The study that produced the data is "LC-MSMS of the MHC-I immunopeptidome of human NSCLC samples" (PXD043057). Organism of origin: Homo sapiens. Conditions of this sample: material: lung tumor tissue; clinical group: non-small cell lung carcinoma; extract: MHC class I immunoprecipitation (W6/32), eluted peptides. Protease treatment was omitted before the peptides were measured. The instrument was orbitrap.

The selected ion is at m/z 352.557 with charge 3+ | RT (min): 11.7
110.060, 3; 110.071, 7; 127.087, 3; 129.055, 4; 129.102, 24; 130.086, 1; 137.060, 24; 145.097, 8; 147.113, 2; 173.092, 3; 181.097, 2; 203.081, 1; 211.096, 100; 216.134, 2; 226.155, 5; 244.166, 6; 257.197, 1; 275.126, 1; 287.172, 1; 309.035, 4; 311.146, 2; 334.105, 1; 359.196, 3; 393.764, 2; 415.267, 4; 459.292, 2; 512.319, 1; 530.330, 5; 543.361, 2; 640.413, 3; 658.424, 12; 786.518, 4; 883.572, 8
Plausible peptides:
#1 ATPKKASKPK - very high, 99%
Molecular formula: C47H86N14O13; Calculated monoisotopic mass: 1054.6499 Da; Intensity explained: 37%; Cleavages seen: 7 of 9; Source protein: Histone H1.0 (H1-0, P07305); Taxon: Homo sapiens; Order not fixed by the main ion series: A1-T2, S7-K8
Assignments: 129.102 -> y1-18; 658.424 -> y6; 883.572 -> y8; 145.097 -> a2; 244.166 -> y2; 226.155 -> y2-18; 530.330 -> y5; 415.267 -> KKAS internal; 786.518 -> y7; 640.413 -> y6-18; 173.092 -> b2; 147.113 -> y1; 393.764 -> y7(2+); 459.292 -> y4; 512.319 -> y5-18; 130.086 -> y1-17; 287.172 -> KAS internal